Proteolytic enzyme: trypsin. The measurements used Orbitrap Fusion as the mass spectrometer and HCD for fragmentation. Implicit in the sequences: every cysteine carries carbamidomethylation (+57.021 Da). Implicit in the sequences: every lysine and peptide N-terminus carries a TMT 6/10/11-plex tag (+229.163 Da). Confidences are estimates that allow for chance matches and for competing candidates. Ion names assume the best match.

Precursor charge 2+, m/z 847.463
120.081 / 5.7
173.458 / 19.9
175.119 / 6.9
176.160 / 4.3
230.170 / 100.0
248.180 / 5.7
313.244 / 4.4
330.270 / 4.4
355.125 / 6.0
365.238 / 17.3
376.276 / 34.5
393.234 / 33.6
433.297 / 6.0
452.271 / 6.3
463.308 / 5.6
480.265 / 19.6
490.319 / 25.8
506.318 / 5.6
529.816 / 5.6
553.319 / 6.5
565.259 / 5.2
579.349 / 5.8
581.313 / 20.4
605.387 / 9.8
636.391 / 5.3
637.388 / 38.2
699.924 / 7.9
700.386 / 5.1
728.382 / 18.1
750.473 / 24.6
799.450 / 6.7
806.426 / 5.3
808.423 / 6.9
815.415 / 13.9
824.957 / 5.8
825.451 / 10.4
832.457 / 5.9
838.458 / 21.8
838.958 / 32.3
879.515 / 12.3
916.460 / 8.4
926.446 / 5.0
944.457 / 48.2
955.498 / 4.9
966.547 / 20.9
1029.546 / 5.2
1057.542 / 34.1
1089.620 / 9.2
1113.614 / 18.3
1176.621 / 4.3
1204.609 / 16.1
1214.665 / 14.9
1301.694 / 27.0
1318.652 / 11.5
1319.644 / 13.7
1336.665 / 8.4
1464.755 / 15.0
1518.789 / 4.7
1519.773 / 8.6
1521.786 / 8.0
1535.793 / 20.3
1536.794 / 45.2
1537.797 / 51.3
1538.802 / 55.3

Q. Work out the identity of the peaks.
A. 376.276: y1, 490.319: y2, 637.388: y3, 750.473: y4, 879.515: y5, 966.547: y6, 1113.614: y7, 1214.665: y8, 1301.694: y9, 393.234: b1, 480.265: b2, 581.313: b3, 728.382: b4, 815.415: b5, 944.457: b6, 1057.542: b7, 1204.609: b8, 1318.652: b9, 926.446: b6-H2O, 365.238: a1, 452.271: a2, 553.319: a3, 700.386: a4, 916.460: a6, 1029.546: a7, 1176.621: a8, 838.458: parent-H2O²⁺, 838.958: parent-NH3²⁺, 120.081: imm(F), 230.170: cleaved tag, 1319.644: b9+i

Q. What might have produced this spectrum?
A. YSTFSEIFNK
Certainty: near certain, 99%

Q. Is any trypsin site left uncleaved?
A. It has none.